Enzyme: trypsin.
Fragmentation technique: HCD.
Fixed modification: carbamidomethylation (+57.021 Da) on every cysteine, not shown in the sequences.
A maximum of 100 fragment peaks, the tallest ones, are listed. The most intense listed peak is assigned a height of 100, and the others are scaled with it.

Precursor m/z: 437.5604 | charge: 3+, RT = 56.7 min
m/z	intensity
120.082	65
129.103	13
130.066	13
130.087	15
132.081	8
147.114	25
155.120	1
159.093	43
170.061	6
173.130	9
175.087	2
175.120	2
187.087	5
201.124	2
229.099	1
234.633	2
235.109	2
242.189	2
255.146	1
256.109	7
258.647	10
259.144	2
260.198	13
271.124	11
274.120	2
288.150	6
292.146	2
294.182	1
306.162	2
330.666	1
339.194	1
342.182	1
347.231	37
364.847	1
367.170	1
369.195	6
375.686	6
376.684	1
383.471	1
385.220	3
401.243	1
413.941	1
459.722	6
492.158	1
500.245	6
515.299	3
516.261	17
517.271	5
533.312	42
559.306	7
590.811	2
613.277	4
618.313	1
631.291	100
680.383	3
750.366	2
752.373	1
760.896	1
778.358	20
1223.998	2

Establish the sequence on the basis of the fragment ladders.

The precursor appears at m/z 437.5604 with charge 3+; its neutral mass is 1309.659 Da.

Starting from water plus a proton (19.018), the y series reads from the C-terminus:
y1 147.114: +128.096 = K
y2 260.198: +113.084 = L/I
y3 347.231: +87.033 = S
y4 533.312: +186.081 = W
y5 680.383: +147.071 = F
Step from the final y ion to the whole peptide (MH+): 630.28 = residues left unassigned

The b series is read from the N-terminus and starts from a proton (1.007):
b2 288.150: +287.143 = possibly M + R, or T + W (order not shown)
b4 516.261: +228.111 = possibly D + L/I, or E + V, or M + P (order not shown)
b5 631.291: +115.030 = D
b6 778.358: +147.067 = F

So far the sequence reads <287.143><228.111>DFWSLK, with masses in place of the unread parts. Any L could be I.

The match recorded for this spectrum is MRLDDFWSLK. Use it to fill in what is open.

MR accounts for the 287.143 gap (calc. 287.142).
LD accounts for the 228.111 gap (calc. 228.111).
Calculated mass 1309.649 Da; observed 1309.659 Da.

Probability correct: 0.99
Ion assignments:
120.082  imm(F)
129.103  y1-H2O+
130.087  y1-NH3+
147.114  y1+
159.093  imm(W)
173.130  int SL-CO
201.124  int SL
242.189  y2-H2O+
256.109  int WS-H2O
258.647  y4-NH3++
260.198  y2+
271.124  b2-NH3+
274.120  int WS
288.150  b2+
347.231  y3+
385.220  int RLD
500.245  int RLDD
515.299  y4-H2O+
516.261  b4+
533.312  y4+
613.277  b5-H2O+
631.291  b5+
680.383  y5+
750.366  a6+
778.358  b6+